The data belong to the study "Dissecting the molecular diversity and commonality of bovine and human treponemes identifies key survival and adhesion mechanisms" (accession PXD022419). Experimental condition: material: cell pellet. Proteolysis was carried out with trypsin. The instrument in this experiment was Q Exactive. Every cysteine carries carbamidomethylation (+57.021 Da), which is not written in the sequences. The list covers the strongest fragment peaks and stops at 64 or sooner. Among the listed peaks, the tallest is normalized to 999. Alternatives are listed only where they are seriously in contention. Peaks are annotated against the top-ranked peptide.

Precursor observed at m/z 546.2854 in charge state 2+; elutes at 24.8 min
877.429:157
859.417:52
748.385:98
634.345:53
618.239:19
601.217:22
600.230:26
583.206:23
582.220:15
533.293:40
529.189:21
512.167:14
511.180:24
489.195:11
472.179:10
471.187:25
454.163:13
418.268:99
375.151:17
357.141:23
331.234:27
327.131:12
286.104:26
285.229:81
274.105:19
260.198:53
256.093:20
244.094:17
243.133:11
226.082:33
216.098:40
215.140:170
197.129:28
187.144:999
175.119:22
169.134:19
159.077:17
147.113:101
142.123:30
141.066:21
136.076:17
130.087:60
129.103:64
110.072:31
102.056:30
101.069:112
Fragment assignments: 102.06 is imm E, 129.10 is y1-H2O, 130.09 is y1-NH3, 141.07 is internal SA-H2O, 147.11 is y1, 159.08 is internal SA, 187.14 is a2, 197.13 is b2-H2O, 215.14 is b2, 216.10 is internal NT, 226.08 is internal EN-H2O, 243.13 is internal LE, 244.09 is internal EN, 256.09 is internal DSA-H2O, 260.20 is y2, 274.11 is internal DSA, 331.23 is y3, 375.15 is internal TDSA, 418.27 is y4, 533.29 is y5, 634.35 is y6, 748.39 is y7, 859.42 is y8-H2O, 877.43 is y8
Proposed peptide: TLENTDSAIK
Conf.: 99%
Modified residues: none | Calculated mass: 1090.5506 Da | Error: +5.2 ppm | Matched intensity: 79% | Bonds covered: 8 of 9 | Measured neutral mass: 1090.556 Da | Order not fixed by the main ion series: T1-L2